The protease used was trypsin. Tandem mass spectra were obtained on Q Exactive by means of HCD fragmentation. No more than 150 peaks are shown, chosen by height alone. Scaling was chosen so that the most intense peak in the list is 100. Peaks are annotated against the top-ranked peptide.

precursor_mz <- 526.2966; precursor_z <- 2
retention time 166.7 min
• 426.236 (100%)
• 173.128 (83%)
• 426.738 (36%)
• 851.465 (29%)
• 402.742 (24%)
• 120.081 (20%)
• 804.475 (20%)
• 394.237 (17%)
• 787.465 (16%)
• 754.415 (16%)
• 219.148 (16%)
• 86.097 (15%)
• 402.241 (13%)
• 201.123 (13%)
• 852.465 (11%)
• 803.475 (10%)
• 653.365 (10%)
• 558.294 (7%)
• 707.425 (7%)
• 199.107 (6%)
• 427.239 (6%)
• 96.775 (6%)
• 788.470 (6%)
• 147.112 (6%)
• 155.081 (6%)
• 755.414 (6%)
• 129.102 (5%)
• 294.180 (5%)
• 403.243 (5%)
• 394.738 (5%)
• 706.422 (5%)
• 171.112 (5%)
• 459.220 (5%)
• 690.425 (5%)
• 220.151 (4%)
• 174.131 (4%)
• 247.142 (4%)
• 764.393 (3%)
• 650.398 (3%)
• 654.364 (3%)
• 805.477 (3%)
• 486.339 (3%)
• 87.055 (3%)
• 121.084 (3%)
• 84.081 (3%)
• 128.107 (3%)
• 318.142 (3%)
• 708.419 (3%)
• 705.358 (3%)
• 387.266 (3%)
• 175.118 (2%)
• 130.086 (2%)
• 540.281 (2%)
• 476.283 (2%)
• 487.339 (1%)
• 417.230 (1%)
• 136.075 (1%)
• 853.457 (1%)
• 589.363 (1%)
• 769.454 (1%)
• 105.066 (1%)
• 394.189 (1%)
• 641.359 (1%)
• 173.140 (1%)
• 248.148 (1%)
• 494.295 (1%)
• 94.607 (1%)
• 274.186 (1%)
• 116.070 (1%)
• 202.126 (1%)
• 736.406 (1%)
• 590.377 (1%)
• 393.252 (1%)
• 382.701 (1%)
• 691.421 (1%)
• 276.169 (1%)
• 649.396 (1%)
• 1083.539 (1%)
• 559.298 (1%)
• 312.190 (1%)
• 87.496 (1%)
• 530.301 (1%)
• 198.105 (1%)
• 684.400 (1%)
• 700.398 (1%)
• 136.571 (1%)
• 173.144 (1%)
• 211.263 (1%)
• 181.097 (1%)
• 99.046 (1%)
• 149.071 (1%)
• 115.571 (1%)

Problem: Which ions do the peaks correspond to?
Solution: 426.236 is y7(2+), 173.128 is a2, 426.738 is y7(2+) M+1, 851.465 is y7, 120.081 is imm. F, 394.237 is y7-CH4SO(2+), 787.465 is y7-CH4SO, 754.415 is y6, 219.148 is int. VF-CO, 86.097 is imm. L/I, 201.123 is b2, 852.465 is y7 M+1, 653.365 is y5, 558.294 is int. PTLM(+15.99)V, 199.107 is int. PT, 427.239 is y7(2+) M+2, 788.470 is y7-CH4SO M+1, 147.112 is y1, 755.414 is y6 M+1, 129.102 is y1-H2O, 294.180 is y2, 394.738 is y7-CH4SO(2+) M+1, 171.112 is int. PT-CO, 220.151 is int. VF-CO M+1, 174.131 is a2 M+1, 247.142 is int. VF, 654.364 is y5 M+1, 121.084 is imm. F M+1, 84.081 is imm. K-NH3, 705.358 is int. PTLM(+15.99)VF, 130.086 is y1-NH3, 540.281 is y4, 476.283 is y4-CH4SO, 417.230 is y7-H2O(2+), 248.148 is int. VF M+1, 494.295 is b5-H2O, 202.126 is b2 M+1, 736.406 is y6-H2O, 393.252 is y3, 276.169 is y2-H2O, 559.298 is int. PTLM(+15.99)V M+1, 312.190 is int. IPT, 181.097 is int. PT-H2O

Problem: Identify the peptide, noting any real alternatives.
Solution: SIPTLM(+15.99)VFK
Reliability: very high
Also possible: none

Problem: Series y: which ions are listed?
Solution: y1, y2, y3, y4, y5, y6 and y7.

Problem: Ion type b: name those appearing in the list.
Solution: b2.

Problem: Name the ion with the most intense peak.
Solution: The peak at m/z 426.236 comes from y7(2+), that is, the last 7 residues (PTLMVFK), charge 2+.

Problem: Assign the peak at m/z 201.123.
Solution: Ion: b2. m/z: 201.123. Corresponds to the first 2 residues (SI), charge 1+.